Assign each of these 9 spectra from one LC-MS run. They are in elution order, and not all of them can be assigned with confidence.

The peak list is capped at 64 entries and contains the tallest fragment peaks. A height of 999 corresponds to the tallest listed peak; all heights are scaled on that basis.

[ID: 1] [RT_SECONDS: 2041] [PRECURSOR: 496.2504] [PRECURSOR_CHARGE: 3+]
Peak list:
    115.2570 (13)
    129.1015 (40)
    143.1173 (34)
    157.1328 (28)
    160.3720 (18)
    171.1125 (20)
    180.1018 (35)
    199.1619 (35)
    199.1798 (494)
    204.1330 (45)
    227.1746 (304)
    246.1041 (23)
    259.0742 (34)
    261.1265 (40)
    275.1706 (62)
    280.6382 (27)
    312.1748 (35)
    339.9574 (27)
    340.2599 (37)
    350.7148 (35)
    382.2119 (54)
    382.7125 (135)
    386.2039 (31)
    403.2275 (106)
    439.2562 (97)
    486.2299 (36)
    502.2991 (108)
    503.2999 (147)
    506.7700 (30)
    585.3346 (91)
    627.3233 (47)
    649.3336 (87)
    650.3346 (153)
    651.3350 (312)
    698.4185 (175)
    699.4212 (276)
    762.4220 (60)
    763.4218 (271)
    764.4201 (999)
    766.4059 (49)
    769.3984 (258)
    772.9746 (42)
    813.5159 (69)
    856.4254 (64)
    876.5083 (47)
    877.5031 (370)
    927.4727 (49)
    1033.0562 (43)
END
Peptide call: not identified

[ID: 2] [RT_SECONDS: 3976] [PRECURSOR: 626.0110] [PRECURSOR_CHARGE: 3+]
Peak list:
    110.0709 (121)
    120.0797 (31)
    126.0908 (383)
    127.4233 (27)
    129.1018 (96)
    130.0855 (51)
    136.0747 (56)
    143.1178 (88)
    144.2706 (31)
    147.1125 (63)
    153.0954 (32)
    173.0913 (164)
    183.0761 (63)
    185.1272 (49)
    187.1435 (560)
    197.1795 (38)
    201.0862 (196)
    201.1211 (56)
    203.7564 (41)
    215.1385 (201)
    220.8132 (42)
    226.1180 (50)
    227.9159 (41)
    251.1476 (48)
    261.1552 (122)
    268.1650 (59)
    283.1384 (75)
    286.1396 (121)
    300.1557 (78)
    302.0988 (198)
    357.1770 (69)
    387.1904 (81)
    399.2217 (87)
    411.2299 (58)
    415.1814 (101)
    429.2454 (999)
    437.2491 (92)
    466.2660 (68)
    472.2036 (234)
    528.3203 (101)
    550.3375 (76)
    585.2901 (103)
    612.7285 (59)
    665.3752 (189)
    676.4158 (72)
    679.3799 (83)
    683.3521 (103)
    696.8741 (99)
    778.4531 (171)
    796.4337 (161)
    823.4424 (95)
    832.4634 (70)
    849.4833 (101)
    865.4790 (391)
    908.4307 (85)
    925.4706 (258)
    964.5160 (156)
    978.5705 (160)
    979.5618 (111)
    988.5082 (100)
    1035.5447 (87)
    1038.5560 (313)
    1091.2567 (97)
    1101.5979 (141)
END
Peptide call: none found

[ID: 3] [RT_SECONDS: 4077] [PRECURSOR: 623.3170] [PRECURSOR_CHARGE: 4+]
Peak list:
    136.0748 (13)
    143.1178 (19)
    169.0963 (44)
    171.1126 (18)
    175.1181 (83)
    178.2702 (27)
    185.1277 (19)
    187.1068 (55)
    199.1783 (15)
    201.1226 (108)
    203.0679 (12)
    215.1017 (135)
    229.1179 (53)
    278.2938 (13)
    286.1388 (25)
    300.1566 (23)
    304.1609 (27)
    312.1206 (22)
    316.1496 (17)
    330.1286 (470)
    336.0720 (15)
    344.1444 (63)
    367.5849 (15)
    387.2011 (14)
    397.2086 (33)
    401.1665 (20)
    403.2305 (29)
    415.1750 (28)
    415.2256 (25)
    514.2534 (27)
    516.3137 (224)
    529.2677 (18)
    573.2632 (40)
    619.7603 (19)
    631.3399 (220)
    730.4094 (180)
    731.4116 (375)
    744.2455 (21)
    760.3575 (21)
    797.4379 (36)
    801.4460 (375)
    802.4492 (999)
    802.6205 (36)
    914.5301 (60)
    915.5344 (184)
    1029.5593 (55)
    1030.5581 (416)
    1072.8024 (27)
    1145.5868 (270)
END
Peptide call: no peptide assigned
Seems to contain ions of: VDDIAVDLVER/2 at m/z 622.33, with 175.1181 y1, 215.1017 b2, 304.1609 y2, 330.1286 b3, 403.2305 y3, 514.2534 b5, 516.3137 y4, 631.3399 y5, 730.4094 y6, 801.4460 y7, 914.5301 y8, 1029.5593 y9

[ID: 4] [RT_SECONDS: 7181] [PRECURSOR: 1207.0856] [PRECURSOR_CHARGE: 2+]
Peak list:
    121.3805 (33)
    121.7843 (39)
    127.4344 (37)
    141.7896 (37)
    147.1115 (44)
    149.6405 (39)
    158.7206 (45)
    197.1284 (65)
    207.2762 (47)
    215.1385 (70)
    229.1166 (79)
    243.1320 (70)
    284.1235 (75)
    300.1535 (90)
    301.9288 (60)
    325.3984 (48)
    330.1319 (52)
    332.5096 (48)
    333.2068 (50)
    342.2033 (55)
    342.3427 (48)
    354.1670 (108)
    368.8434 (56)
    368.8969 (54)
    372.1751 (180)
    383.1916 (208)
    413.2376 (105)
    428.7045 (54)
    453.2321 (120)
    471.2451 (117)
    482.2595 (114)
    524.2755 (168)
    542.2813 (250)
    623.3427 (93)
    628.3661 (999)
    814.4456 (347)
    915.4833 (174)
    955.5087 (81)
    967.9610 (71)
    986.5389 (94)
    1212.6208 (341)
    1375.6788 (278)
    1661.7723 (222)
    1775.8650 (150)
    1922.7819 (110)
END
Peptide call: no peptide assigned

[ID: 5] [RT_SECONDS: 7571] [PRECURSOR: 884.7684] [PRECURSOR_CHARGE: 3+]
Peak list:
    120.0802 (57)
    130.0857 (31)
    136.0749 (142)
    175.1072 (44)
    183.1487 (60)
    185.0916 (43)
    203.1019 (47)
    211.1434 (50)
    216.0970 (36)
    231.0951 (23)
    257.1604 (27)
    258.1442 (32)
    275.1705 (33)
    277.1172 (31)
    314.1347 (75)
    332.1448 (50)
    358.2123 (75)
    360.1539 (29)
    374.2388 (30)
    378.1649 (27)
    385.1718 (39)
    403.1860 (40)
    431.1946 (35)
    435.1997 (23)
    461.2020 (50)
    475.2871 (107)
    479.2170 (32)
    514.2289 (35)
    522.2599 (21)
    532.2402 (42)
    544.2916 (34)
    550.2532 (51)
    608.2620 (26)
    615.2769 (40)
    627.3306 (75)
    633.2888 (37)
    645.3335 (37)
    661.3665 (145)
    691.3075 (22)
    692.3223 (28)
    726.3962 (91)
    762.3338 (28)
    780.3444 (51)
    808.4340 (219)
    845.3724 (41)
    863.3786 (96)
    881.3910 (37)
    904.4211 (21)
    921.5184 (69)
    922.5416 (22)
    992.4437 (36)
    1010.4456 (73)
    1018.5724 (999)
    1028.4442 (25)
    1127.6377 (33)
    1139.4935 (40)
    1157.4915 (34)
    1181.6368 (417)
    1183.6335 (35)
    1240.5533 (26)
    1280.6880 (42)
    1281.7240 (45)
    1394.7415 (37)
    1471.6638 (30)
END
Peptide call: unidentified

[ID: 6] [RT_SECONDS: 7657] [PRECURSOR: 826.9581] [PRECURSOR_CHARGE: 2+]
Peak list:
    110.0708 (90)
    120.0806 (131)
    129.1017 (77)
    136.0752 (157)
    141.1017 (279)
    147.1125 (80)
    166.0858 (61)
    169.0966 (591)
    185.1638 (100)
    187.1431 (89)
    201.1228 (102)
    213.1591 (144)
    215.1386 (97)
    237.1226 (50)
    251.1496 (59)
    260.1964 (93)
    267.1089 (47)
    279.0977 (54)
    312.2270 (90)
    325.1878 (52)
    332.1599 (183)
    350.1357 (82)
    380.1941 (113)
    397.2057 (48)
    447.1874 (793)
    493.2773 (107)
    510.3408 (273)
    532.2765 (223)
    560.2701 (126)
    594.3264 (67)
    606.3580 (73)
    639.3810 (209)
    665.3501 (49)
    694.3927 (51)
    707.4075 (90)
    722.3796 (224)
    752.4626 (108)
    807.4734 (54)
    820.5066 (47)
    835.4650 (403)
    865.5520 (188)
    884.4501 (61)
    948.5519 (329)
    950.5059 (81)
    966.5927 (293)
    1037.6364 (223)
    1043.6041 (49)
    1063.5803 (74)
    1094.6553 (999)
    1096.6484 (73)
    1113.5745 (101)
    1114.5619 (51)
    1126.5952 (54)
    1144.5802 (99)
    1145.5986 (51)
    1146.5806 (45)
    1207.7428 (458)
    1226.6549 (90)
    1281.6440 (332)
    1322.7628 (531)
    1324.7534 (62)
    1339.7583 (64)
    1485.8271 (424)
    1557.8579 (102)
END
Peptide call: no confident match

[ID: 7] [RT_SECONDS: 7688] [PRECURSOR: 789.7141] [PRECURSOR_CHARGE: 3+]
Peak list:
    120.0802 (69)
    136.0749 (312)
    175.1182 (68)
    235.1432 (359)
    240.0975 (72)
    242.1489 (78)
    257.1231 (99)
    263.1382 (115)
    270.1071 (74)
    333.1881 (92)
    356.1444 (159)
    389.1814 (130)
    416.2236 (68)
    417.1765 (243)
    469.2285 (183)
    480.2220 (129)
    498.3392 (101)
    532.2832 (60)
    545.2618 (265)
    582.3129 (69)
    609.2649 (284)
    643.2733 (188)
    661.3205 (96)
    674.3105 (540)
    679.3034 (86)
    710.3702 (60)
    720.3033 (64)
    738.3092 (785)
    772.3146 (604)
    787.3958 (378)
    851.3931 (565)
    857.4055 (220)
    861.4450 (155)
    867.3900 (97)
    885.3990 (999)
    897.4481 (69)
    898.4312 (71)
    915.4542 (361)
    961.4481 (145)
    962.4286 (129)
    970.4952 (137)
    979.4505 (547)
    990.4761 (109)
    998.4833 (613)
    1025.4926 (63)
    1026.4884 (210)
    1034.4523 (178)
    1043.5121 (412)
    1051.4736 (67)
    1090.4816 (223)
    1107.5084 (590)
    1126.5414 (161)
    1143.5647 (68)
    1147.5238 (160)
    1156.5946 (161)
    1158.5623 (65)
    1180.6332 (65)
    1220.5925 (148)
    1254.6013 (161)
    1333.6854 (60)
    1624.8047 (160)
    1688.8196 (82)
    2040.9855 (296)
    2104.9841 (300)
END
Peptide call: unidentified

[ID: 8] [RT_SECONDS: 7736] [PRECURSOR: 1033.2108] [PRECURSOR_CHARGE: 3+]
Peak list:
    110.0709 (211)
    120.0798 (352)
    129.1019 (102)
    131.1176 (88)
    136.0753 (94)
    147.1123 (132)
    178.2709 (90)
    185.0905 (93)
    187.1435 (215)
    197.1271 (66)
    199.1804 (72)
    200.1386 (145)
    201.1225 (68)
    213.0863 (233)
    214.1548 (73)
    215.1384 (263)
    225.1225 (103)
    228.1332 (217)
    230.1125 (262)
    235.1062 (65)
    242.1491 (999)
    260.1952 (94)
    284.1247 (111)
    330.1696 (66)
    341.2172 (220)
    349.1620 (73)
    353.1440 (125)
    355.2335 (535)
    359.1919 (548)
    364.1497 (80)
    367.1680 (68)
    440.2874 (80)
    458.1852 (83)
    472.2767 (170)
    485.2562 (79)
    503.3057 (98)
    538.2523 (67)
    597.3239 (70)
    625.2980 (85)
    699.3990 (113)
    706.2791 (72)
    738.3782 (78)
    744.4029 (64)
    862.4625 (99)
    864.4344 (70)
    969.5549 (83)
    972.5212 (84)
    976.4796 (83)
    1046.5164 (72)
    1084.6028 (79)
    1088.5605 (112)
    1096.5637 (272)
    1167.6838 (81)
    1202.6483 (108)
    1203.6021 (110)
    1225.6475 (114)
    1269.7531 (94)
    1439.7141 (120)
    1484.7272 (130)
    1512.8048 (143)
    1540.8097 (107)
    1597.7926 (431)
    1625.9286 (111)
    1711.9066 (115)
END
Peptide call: none found
Seems to contain ions of: IQLLGTTELSFYNLLPDK/2 at m/z 1033.06, with 147.1123 y1, 242.1491 b2, 355.2335 b3, 359.1919 y3, 472.2767 y4, 699.3990 y6, 862.4625 y7, 969.5549 b9, 1096.5637 y9

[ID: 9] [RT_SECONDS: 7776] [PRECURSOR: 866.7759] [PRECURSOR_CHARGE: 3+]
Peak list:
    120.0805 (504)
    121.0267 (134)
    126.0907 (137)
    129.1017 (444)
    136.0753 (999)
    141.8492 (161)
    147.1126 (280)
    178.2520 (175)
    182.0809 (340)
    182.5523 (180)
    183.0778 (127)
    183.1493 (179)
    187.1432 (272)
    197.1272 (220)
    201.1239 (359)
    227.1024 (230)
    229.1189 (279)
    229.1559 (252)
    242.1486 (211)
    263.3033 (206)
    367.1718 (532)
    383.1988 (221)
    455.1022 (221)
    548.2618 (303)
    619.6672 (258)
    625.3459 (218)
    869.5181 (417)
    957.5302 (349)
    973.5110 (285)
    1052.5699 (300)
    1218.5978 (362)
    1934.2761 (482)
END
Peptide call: unidentified

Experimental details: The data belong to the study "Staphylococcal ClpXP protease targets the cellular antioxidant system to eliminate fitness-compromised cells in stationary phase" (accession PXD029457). In terms of species, the sample is from Staphylococcus aureus. 100 µg protein reduced (DTT), alkylated (iodoacetamide), trypsin digested, C18 cleaned; 500 ng on 50 cm PepMap C18 nanoLC, 155 min gradient; Orbitrap Fusion Lumos DDA, HCD, MS1 120k, MS2 30k. The protease used was trypsin. Instrument used: Orbitrap Fusion Lumos.